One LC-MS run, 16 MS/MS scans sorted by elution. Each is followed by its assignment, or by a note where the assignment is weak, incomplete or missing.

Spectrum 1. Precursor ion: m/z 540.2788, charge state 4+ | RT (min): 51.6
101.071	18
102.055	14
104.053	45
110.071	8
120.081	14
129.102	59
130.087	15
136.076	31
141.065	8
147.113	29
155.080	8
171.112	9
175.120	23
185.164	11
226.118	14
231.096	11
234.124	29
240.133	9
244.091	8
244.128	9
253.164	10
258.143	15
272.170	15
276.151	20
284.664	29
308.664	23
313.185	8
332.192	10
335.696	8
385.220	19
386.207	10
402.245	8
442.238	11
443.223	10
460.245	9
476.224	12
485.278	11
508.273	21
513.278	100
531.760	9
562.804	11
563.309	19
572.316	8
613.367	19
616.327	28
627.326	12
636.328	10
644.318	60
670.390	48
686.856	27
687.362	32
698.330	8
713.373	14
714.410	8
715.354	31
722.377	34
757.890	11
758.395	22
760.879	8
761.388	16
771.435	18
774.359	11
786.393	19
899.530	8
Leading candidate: no reliable match

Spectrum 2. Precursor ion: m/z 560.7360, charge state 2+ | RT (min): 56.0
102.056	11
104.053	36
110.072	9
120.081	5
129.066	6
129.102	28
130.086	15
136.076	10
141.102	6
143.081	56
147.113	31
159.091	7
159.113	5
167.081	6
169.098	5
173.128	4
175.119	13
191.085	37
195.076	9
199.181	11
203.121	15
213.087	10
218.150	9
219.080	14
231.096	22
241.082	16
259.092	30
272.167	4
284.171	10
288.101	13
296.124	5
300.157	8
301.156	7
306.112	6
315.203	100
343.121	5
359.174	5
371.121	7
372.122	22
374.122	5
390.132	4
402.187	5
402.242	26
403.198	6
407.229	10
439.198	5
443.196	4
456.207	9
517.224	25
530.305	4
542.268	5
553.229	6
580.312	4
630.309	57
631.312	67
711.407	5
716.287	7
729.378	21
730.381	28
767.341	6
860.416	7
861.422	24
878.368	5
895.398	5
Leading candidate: SMSVYC[Trioxidation]SPAK
How sure: fairly confident
Other candidates: none
Modified residues: trioxidation on C6 | Calculated mass: 1119.4576 Da | Error: -0.2 ppm | Share of listed intensity explained: 35%
Peaks accounted for: y1 = 147.113 | y2 = 218.150 | y3 = 315.203 | y5 = 553.229 | y6 = 716.287 | y9^2 = 517.224 | b2 = 219.080 | b3 = 306.112 | y1-H2O = 129.102 | y1-NH3 = 130.086 | b3-H2O = 288.101 | a2 = 191.085 | Imm-M = 104.053 | Imm-Y = 136.076

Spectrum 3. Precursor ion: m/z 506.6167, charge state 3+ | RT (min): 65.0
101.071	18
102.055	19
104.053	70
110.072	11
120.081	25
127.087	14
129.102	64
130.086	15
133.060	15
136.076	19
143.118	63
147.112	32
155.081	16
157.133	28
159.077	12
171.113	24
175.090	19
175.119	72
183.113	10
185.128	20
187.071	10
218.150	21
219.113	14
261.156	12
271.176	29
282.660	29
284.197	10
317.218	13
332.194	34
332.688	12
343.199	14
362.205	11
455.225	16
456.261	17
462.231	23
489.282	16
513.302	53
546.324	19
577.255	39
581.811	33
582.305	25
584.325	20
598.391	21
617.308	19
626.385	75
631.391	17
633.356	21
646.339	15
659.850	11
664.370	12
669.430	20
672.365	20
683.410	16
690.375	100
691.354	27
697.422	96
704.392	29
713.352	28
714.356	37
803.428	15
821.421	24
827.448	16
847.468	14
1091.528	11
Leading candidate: K[Methyl]AEIGIAMGSGTAVAK
How sure: leaning
Other candidates: KAE[Methyl]IGIAMGSGTAVAK - doubtful
Too few site-determining ions to place the modification firmly.
Peaks accounted for for the leading candidate: y1 = 147.112 | y2 = 218.150 | y3 = 317.218 | y6 = 546.324 | y7 = 633.356 | y8 = 690.375 | y9 = 821.421 | b3 = 343.199 | b5 = 513.302 | b6 = 626.385 | b7 = 697.422 | y1-H2O = 129.102 | y1-NH3 = 130.086 | y8-H2O = 672.365 | a6 = 598.391 | a7 = 669.430 | internal-IGI = 284.197 | Imm-E = 102.055 | Imm-M = 104.053

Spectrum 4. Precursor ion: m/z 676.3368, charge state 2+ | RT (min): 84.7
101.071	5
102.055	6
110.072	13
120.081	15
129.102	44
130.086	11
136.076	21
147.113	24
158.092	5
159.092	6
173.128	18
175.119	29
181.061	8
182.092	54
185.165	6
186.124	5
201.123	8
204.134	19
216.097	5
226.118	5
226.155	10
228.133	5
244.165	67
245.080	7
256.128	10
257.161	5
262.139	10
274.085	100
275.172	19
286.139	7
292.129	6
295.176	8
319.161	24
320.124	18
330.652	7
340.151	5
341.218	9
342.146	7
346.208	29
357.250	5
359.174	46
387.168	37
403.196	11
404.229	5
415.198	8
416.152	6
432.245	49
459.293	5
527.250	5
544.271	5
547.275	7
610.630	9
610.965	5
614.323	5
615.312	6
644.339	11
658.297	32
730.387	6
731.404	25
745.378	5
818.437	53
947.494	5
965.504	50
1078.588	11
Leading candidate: [Formyl]-NMLFSGTNIAAGK
How sure: fairly confident
Other candidates: none
Modified residues: formylation on the N-terminus | Calculated mass: 1350.6602 Da | Error: -0.8 ppm | Share of listed intensity explained: 49%
Peaks accounted for: y1 = 147.113 | y2 = 204.134 | y3 = 275.172 | y4 = 346.208 | y5 = 459.293 | y8 = 731.404 | y9 = 818.437 | y10 = 965.504 | y11 = 1078.588 | b2 = 274.085 | b3 = 387.168 | y1-H2O = 129.102 | y1-NH3 = 130.086 | y2-H2O = 186.124 | y3-H2O = 257.161 | y10-H2O = 947.494 | a3 = 359.174 | internal-TN = 216.097 | internal-NI = 228.133 | internal-FSG = 292.129 | Imm-F = 120.081

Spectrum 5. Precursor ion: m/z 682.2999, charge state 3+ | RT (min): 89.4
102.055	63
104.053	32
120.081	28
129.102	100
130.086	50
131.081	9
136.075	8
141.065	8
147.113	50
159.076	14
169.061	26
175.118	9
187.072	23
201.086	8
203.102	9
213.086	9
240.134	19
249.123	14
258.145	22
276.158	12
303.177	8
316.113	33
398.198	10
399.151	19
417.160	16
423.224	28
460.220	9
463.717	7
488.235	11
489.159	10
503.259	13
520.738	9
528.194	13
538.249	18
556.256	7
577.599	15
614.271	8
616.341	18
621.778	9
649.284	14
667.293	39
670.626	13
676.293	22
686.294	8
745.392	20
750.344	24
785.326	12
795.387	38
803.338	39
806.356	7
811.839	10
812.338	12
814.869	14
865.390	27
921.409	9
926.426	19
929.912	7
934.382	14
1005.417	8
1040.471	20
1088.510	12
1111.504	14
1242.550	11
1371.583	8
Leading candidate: [Formyl]-SAETEKEMANMKEDFEK
How sure: fairly confident
Other candidates: none
Modified residues: formylation on the N-terminus | Calculated mass: 2043.8765 Da | Error: +0.7 ppm | Share of listed intensity explained: 83%
Peaks accounted for: y1 = 147.113 | y2 = 276.158 | y3 = 423.224 | y4 = 538.249 | y5 = 667.293 | y6 = 795.387 | y6^2 = 398.198 | y7 = 926.426 | y7^2 = 463.717 | y8 = 1040.471 | y8^2 = 520.738 | y9 = 1111.504 | y9^2 = 556.256 | y10 = 1242.550 | y10^2 = 621.778 | y11 = 1371.583 | y11^2 = 686.294 | y12^2 = 750.344 | y13^2 = 814.869 | y14^2 = 865.390 | y15^2 = 929.912 | b2 = 187.072 | b3 = 316.113 | b4 = 417.160 | b7 = 803.338 | b8 = 934.382 | b9 = 1005.417 | b14^2 = 811.839 | y1-H2O = 129.102 | y1-NH3 = 130.086 | y2-H2O = 258.145 | y5-H2O = 649.284 | y13-NH3^2 = 806.356 | y15-NH3^2 = 921.409 | b2-H2O = 169.061 | b4-H2O = 399.151 | b5-H2O = 528.194 | b7-H2O = 785.326 | a2 = 159.076 | parent-H2O^3 = 676.293 | internal-AE = 201.086 | internal-KEMA = 460.220 | internal-ETEK = 488.235 | Imm-E = 102.055 | Imm-M = 104.053 | Imm-F = 120.081 | b14^2 isotope = 812.338

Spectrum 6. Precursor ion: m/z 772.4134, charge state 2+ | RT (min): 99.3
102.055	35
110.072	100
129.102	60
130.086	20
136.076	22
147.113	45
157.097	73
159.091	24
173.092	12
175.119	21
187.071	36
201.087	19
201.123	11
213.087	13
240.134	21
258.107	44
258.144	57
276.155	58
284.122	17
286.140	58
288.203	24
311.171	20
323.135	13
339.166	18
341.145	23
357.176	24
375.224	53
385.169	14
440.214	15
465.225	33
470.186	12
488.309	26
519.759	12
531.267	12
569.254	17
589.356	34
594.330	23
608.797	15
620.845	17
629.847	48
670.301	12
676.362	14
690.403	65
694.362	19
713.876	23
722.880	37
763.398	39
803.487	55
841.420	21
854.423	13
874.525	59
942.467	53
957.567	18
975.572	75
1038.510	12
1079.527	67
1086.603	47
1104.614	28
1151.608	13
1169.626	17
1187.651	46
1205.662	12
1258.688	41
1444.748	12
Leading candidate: VGEAT[Dehydrated]ETALTTLVEK
How sure: tentative
Other candidates: VGEATE[Dehydrated]TALTTLVEK - doubtful; VGEATET[Dehydrated]ALTTLVEK - doubtful
Too few site-determining ions to place the modification firmly.
Peaks accounted for for the leading candidate: y1 = 147.113 | y2 = 276.155 | y3 = 375.224 | y4 = 488.309 | y5 = 589.356 | y6 = 690.403 | y7 = 803.487 | y8 = 874.525 | y9 = 975.572 | y10 = 1104.614 | y11 = 1187.651 | y11^2 = 594.330 | y12 = 1258.688 | y12^2 = 629.847 | y14 = 1444.748 | y14^2 = 722.880 | b2 = 157.097 | b3 = 286.140 | b4 = 357.176 | b5 = 440.214 | b6 = 569.254 | b7 = 670.301 | b9 = 854.423 | y1-NH3 = 130.086 | y9-H2O = 957.567 | y10-H2O = 1086.603 | y12-H2O^2 = 620.845 | y14-H2O^2 = 713.876 | b4-H2O = 339.166 | b11-H2O = 1038.510 | a2 = 129.102 | a3 = 258.144 | internal-TA = 173.092 | internal-GE = 187.071 | internal-EA = 201.087 | internal-T[Dehydrated]E = 213.087 | internal-GEA = 258.107 | internal-EAT[Dehydrated] = 284.122 | internal-GEAT[Dehydrated] = 341.145 | internal-AT[Dehydrated]ET = 385.169 | Imm-E = 102.055

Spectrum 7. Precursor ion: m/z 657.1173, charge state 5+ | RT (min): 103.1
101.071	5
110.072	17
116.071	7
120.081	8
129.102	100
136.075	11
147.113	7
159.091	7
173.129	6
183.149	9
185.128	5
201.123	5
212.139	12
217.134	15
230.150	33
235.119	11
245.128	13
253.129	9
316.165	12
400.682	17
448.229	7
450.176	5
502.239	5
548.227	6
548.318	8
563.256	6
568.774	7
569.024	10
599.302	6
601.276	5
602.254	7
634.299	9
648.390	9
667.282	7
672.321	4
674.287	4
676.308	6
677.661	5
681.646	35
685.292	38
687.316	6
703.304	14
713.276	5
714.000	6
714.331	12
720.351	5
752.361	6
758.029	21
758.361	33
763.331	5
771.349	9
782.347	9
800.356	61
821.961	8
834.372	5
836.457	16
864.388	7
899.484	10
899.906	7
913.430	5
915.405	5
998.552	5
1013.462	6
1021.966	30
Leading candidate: TKPFAWGDGN[Deamidated]HTLFHNPHVNPLPTGYEHP
How sure: doubtful
Other candidates: TKPFAWGDGNHTLFHN[Deamidated]PHVNPLPTGYEHP - doubtful; TKPFAWGDGNHTLFHNPHVN[Deamidated]PLPTGYEHP - doubtful
Too few site-determining ions to place the modification firmly.
Peaks accounted for for the leading candidate: y1 = 116.071 | y2 = 253.129 | y5 = 602.254 | y6 = 703.304 | y7 = 800.356 | y7^2 = 400.682 | b2 = 230.150 | b20^3 = 758.029 | y2-H2O = 235.119 | y6-H2O = 685.292 | y7-H2O = 782.347 | y12-NH3^2 = 672.321 | y13-H2O^2 = 720.351 | b2-H2O = 212.139 | internal-PFA = 316.165 | internal-NPHV = 448.229 | Imm-H = 110.072 | Imm-F = 120.081 | Imm-Y = 136.075 | Imm-W = 159.091 | b20^3 isotope = 758.361

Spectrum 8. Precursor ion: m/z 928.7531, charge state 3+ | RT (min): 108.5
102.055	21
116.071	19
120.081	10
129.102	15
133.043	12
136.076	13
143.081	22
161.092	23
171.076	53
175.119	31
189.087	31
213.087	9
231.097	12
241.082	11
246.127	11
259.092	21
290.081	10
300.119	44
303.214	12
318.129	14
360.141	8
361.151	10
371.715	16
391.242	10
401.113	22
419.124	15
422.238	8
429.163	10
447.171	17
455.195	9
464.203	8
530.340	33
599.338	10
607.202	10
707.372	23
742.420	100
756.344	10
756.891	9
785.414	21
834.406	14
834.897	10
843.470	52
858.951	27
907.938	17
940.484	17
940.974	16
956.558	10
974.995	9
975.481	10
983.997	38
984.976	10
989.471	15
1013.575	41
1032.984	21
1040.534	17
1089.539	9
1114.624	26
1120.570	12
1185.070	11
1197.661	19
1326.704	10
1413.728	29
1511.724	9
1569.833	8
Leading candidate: STEEC[Carbamidomethyl]LSYFGVSET[Phospho]TGLTPDQVKR
How sure: fairly confident
Other candidates: none
Modified residues: carbamidomethylation on C5 and phosphorylation on T14 | Calculated mass: 2783.2361 Da | Error: +0.5 ppm | Share of listed intensity explained: 86%
Peaks accounted for: y1 = 175.119 | y2 = 303.214 | y4 = 530.340 | y6 = 742.420 | y6^2 = 371.715 | y7 = 843.470 | y7^2 = 422.238 | y8 = 956.558 | y9 = 1013.575 | y10 = 1114.624 | y13 = 1511.724 | y15^2 = 834.406 | y16^2 = 907.938 | y17^2 = 989.471 | y18^2 = 1032.984 | y19^2 = 1089.539 | b2 = 189.087 | b3 = 318.129 | b4 = 447.171 | b5 = 607.202 | y11-H3PO4 = 1197.661 | y11-H3PO4^2 = 599.338 | y12-H3PO4 = 1326.704 | y13-H3PO4 = 1413.728 | y13-H3PO4^2 = 707.372 | y15-H3PO4 = 1569.833 | y15-H3PO4^2 = 785.414 | y16-H3PO4^2 = 858.951 | y17-H3PO4^2 = 940.484 | y18-H3PO4^2 = 983.997 | y19-H3PO4^2 = 1040.534 | y21-H3PO4^2 = 1185.070 | b2-H2O = 171.076 | b3-H2O = 300.119 | b4-H2O = 429.163 | a2 = 161.092 | internal-PD = 213.087 | internal-TE = 231.097 | internal-EE-H2O = 241.082 | internal-EE = 259.092 | internal-EC[Carbamidomethyl] = 290.081 | internal-TEE = 360.141 | internal-C[Carbamidomethyl]LS = 361.151 | internal-EEC[Carbamidomethyl]-H2O = 401.113 | internal-EEC[Carbamidomethyl] = 419.124 | internal-SYFG = 455.195 | Imm-E = 102.055 | Imm-F = 120.081 | Imm-C(cam) = 133.043 | Imm-Y = 136.076

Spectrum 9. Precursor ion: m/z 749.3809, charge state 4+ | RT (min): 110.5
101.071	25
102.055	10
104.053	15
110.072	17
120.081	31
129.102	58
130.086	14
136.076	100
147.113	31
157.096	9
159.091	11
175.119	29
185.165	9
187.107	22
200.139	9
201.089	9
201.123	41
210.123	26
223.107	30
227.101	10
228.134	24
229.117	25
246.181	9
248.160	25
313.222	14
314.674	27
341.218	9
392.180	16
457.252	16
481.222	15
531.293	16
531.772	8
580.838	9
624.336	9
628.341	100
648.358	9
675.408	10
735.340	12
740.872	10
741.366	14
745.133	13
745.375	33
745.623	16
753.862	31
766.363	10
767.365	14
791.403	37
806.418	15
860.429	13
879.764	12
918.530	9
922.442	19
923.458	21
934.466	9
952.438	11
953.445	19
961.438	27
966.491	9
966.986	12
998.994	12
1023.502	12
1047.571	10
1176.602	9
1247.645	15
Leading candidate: [Formyl]-KALQEAHQQTLDDLQAEEDKVNTLTK
How sure: fairly confident
Other candidates: none
Modified residues: formylation on the N-terminus | Calculated mass: 2993.4942 Da | Error: +0.1 ppm | Share of listed intensity explained: 33%
Peaks accounted for: y1 = 147.113 | y2 = 248.160 | y6 = 675.408 | y8 = 918.530 | y9 = 1047.571 | y10 = 1176.602 | y11 = 1247.645 | y11^2 = 624.336 | y17^2 = 966.986 | b1 = 157.096 | b2 = 228.134 | b3 = 341.218 | b7 = 806.418 | b8 = 934.466 | b9^2 = 531.772 | b13^2 = 753.862 | y1-NH3 = 130.086 | b2-H2O = 210.123 | a1 = 129.102 | a2 = 200.139 | a3 = 313.222 | parent-NH3^4 = 745.133 | Imm-Q = 101.071 | Imm-E = 102.055 | Imm-H = 110.072

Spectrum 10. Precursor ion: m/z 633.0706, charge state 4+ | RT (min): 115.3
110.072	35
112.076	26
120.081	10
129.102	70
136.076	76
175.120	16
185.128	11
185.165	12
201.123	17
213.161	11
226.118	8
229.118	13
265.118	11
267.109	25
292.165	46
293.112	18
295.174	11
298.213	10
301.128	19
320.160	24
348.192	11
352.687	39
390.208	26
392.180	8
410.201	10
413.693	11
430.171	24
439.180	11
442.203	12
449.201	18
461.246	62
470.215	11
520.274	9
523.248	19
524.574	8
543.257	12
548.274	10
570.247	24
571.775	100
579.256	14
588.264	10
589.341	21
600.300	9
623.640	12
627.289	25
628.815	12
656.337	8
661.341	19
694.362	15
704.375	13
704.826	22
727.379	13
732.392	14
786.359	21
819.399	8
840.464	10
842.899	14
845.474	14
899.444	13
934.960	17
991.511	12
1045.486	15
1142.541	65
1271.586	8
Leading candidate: [Formyl]-KYEVLALLYHEPPEDDKASQR
How sure: doubtful
Other candidates: K[Formyl]YEVLALLYHEPPEDDKASQR - doubtful
Too few site-determining ions to place the modification firmly.
Peaks accounted for for the leading candidate: y1 = 175.120 | y3 = 390.208 | y4 = 461.246 | y5 = 589.341 | y5^2 = 295.174 | y6 = 704.375 | y6^2 = 352.687 | y7 = 819.399 | y7^2 = 410.201 | y9 = 1045.486 | y9^2 = 523.248 | y10 = 1142.541 | y10^2 = 571.775 | y11 = 1271.586 | y12^2 = 704.826 | y12^3 = 470.215 | y13^2 = 786.359 | y13^3 = 524.574 | y14^2 = 842.899 | y15^2 = 899.444 | y16^2 = 934.960 | y16^3 = 623.640 | y17^2 = 991.511 | y17^3 = 661.341 | b2 = 320.160 | b3 = 449.201 | b4 = 548.274 | b6 = 732.392 | b7 = 845.474 | b11^2 = 694.362 | y11-H2O^2 = 627.289 | a1 = 129.102 | a2 = 292.165 | a4 = 520.274 | parent-NH3^4 = 628.815 | internal-LA = 185.128 | internal-VL-CO = 185.165 | internal-EV-CO = 201.123 | internal-VL = 213.161 | internal-EV = 229.118 | internal-YE-CO = 265.118 | internal-HE = 267.109 | internal-YE = 293.112 | internal-LAL = 298.213 | internal-YH = 301.128 | internal-YEV = 392.180 | internal-YHE = 430.171 | internal-PPED = 439.180 | internal-LYHE = 543.257 | Imm-H = 110.072 | Imm-Y = 136.076

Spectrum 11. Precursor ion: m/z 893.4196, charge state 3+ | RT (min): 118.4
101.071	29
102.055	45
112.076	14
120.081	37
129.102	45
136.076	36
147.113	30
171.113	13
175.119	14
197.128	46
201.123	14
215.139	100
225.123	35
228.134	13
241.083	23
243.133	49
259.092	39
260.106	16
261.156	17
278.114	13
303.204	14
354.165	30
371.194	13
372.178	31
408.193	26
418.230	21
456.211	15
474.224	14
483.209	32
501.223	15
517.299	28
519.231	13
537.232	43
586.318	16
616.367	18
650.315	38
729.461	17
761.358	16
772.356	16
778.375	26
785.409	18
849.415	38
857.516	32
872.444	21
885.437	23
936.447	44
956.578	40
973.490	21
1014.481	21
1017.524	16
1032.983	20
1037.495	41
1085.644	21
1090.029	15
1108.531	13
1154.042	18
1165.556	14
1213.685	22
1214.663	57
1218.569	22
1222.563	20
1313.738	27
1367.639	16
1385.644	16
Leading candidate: ELEEIS[Formyl]ERLEEAGGATSAQIEM[Oxidation]NK
How sure: fairly confident
Other candidates: none
Modified residues: formylation on S6 and oxidation on M22 | Calculated mass: 2677.2389 Da | Error: -0.7 ppm | Share of listed intensity explained: 62%
Peaks accounted for: y1 = 147.113 | y2 = 261.156 | y3 = 408.193 | y4 = 537.232 | y5 = 650.315 | y6 = 778.375 | y7 = 849.415 | y8 = 936.447 | y9 = 1037.495 | y10 = 1108.531 | y11 = 1165.556 | y12 = 1222.563 | y19^2 = 1032.983 | y21^2 = 1154.042 | y22^2 = 1218.569 | b2 = 243.133 | b3 = 372.178 | b4 = 501.223 | b8 = 1014.481 | b11 = 1385.644 | y1-H2O = 129.102 | y4-H2O = 519.231 | y5-CH4SO = 586.318 | y6-NH3 = 761.358 | y8-CH4SO = 872.444 | y9-CH4SO = 973.490 | b2-H2O = 225.123 | b3-H2O = 354.165 | b4-H2O = 483.209 | b11-H2O = 1367.639 | a1 = 102.055 | a2 = 215.139 | internal-EE-H2O = 241.083 | internal-EE = 259.092 | internal-QIE = 371.194 | Imm-Q = 101.071

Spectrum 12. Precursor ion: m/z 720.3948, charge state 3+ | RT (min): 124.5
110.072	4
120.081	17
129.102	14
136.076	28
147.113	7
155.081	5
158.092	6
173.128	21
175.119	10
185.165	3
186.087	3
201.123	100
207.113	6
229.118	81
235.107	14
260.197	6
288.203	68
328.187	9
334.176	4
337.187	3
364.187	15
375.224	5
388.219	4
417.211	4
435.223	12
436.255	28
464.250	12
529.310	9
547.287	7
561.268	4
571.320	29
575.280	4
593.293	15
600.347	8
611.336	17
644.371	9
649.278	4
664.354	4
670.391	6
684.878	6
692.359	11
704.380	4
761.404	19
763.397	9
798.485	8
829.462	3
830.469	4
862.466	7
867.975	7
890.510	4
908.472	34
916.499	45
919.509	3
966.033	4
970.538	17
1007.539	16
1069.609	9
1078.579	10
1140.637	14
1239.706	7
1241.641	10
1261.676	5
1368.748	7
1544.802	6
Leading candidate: DIVPGD[Dehydrated]IVEVAVGDKVPADIR
How sure: tentative
Other candidates: DIVPGD[Dehydrated]IVEVAVGDKVPADLR - tentative
The sequence fits with Ile and with Leu.
Peaks accounted for for the leading candidate: y1 = 175.119 | y2 = 288.203 | y5 = 571.320 | y6 = 670.391 | y7 = 798.485 | y9 = 970.538 | y10 = 1069.609 | y11 = 1140.637 | y12 = 1239.706 | y13 = 1368.748 | y13^2 = 684.878 | y17^2 = 867.975 | y18^2 = 916.499 | y18^3 = 611.336 | y19^2 = 966.033 | b2 = 229.118 | b3 = 328.187 | b7 = 692.359 | y1-NH3 = 158.092 | b5-H2O = 464.250 | b6-H2O = 561.268 | a2 = 201.123 | internal-PG = 155.081 | internal-PGD[Dehydrated]IVE = 593.293

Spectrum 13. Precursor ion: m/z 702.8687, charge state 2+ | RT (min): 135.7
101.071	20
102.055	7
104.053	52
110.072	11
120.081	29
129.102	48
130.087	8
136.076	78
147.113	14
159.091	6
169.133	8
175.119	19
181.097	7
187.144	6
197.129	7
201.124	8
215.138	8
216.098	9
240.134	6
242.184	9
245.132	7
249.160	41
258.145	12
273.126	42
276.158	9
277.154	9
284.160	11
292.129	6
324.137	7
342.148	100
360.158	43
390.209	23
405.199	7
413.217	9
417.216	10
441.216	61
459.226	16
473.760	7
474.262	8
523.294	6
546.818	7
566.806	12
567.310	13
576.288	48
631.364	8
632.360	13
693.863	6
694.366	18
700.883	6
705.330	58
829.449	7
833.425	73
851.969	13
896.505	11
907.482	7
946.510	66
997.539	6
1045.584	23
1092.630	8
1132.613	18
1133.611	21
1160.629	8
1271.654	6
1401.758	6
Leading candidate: [Formyl]-IMSVIKEWGTGR
How sure: fairly confident
Other candidates: none
Modified residues: formylation on the N-terminus | Calculated mass: 1403.7231 Da | Error: -0.2 ppm | Share of listed intensity explained: 63%
Peaks accounted for: y1 = 175.119 | y4 = 390.209 | y5 = 576.288 | y6 = 705.330 | y7 = 833.425 | y7^2 = 417.216 | y8 = 946.510 | y8^2 = 473.760 | y9 = 1045.584 | y9^2 = 523.294 | y10 = 1132.613 | y10^2 = 566.806 | b2 = 273.126 | b3 = 360.158 | b4 = 459.226 | b7 = 829.449 | b3-H2O = 342.148 | b4-H2O = 441.216 | a2 = 245.132 | parent-H2O^2 = 693.863 | internal-GTG = 216.098 | internal-KE-H2O = 240.134 | internal-IK = 242.184 | internal-KE = 258.145 | Imm-E = 102.055 | Imm-M = 104.053 | Imm-W = 159.091 | y8^2 isotope = 474.262 | y10^2 isotope = 567.310 | y10 isotope = 1133.611

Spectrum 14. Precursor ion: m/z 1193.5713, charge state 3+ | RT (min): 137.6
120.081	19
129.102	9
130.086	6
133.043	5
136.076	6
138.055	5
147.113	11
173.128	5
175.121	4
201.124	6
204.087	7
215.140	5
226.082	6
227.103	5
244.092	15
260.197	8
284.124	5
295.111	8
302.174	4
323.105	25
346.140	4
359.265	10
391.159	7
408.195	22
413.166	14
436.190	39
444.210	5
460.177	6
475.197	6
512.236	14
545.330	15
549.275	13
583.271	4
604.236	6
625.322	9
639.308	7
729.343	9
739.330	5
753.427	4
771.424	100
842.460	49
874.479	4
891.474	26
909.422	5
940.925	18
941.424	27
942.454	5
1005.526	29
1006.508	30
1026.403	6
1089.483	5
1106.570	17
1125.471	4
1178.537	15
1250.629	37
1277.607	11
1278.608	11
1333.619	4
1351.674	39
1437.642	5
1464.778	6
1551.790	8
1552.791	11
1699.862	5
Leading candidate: [Formyl]-M[Oxidation]FIIDKVDGDVC[Carbamidomethyl]SLNEFSITGSTYAPEGEVLK
How sure: fairly confident
Other candidates: none
Modified residues: formylation on the N-terminus, oxidation on M1 and carbamidomethylation on C12 | Calculated mass: 3577.6844 Da | Error: +2.1 ppm | Share of listed intensity explained: 81%
Peaks accounted for: y1 = 147.113 | y2 = 260.197 | y3 = 359.265 | y5 = 545.330 | y7 = 771.424 | y8 = 842.460 | y9 = 1005.526 | y10 = 1106.570 | y12 = 1250.629 | y13 = 1351.674 | y15 = 1551.790 | b2 = 323.105 | b3 = 436.190 | b4 = 549.275 | b10 = 1178.537 | b11 = 1277.607 | b11^2 = 639.308 | b12 = 1437.642 | b16^2 = 940.925 | y1-H2O = 129.102 | y1-NH3 = 130.086 | a2 = 295.111 | a3 = 408.195 | internal-SL-CO = 173.128 | internal-SL = 201.124 | internal-IT = 215.140 | internal-NE-H2O = 226.082 | internal-PE = 227.103 | internal-NE = 244.092 | internal-PEG = 284.124 | internal-SIT = 302.174 | internal-NEF = 391.159 | internal-PEGE = 413.166 | internal-SLNE = 444.210 | internal-C[Carbamidomethyl]SLN = 475.197 | internal-PEGEV = 512.236 | internal-PEGEVL = 625.322 | Imm-F = 120.081 | Imm-C(cam) = 133.043 | Imm-Y = 136.076 | b16^2 isotope = 941.424 | b11 isotope = 1278.608 | y15 isotope = 1552.791

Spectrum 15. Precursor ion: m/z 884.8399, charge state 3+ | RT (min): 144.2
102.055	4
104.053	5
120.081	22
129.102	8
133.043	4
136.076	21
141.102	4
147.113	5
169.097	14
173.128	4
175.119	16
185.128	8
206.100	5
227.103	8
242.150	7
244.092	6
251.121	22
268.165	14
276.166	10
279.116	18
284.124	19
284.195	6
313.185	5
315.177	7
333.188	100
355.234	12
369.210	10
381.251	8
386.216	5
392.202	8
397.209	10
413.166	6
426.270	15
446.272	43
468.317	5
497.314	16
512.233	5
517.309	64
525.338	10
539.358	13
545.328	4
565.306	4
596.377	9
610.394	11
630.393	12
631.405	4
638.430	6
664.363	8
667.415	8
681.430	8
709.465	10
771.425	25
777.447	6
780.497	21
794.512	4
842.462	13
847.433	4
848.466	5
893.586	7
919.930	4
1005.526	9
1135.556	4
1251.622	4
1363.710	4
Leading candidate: IAVALAVAAIPEGLPAVITTC[Trioxidation]LALGTR
How sure: leaning
Other candidates: none
Peaks accounted for: y1 = 175.119 | y2 = 276.166 | y3 = 333.188 | y4 = 446.272 | y5 = 517.309 | y6 = 630.393 | b2 = 185.128 | b3 = 284.195 | b4 = 355.234 | b5 = 468.317 | b6 = 539.358 | b8 = 709.465 | b9 = 780.497 | b10 = 893.586 | y3-H2O = 315.177 | internal-PA-CO = 141.102 | internal-PA = 169.097 | internal-PE = 227.103 | internal-AVA = 242.150 | internal-GLP = 268.165 | internal-PEG = 284.124 | internal-AVAA = 313.185 | internal-LPAV = 381.251 | internal-IPEG = 397.209 | Imm-E = 102.055

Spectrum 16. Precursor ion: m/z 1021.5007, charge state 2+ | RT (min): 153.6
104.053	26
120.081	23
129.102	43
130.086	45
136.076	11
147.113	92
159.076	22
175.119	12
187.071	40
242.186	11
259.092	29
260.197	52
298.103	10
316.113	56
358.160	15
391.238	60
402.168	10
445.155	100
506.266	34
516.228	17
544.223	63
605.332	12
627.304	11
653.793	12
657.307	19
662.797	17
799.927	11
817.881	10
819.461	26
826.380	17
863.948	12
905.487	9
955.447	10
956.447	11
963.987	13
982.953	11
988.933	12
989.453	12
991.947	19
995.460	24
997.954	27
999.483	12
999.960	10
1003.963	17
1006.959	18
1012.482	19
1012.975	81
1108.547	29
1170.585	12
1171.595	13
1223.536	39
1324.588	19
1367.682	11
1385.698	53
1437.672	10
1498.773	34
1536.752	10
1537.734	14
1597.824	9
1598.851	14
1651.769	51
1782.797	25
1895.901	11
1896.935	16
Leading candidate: DAEEVISQTIDTIVDMIK, carrying a sodium ion in place of a proton (+21.982 Da) at an undetermined site
How sure: fairly confident
Other candidates: none
Peaks accounted for: y1 = 147.113 | y2 = 260.197 | y3 = 391.238 | y4 = 506.266 | y5 = 605.332 | y7 = 819.461 | y12 = 1385.698 | y13 = 1498.773 | y15^2 = 863.948 | y17^2 = 963.987 | b2 = 187.071 | b3 = 316.113 | b4 = 445.155 | b5 = 544.223 | b6 = 657.307 | b11 = 1223.536 | b12 = 1324.588 | b13 = 1437.672 | b14 = 1536.752 | b15 = 1651.769 | b16 = 1782.797 | b17 = 1895.901 | y1-H2O = 129.102 | y1-NH3 = 130.086 | y2-H2O = 242.186 | y12-H2O = 1367.682 | b3-H2O = 298.103 | b9-H2O = 955.447 | a2 = 159.076 | a5 = 516.228 | parent-NH3^2 = 1012.975 | internal-EE = 259.092 | internal-EEV = 358.160 | Imm-M = 104.053 | b9-H2O isotope = 956.447

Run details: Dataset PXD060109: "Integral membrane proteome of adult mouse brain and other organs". Source species: Mus musculus. Sample conditions: genotype: wild type; material: skeletal muscle; extract: integral membrane fraction (carbonate-extracted); time: adult. The protease used was trypsin.